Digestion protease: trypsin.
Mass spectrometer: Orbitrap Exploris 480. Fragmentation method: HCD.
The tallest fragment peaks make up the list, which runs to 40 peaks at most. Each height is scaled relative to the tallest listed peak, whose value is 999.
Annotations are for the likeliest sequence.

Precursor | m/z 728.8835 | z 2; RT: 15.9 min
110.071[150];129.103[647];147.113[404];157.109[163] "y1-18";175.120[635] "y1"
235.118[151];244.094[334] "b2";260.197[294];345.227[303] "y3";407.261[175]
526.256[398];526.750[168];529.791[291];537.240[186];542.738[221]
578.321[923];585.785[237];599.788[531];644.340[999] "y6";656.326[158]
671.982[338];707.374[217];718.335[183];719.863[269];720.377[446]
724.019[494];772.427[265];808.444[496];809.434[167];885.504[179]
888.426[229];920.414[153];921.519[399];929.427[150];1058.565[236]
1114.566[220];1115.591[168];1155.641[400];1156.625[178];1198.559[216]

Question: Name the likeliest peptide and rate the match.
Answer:
1. ENVNDLKPSDIGR (90%)

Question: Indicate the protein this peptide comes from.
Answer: 4Fe-4S ferredoxin-type, iron-sulphur binding domain protein (DEACI_2849, A0A8S0XC87), residues 2 to 14.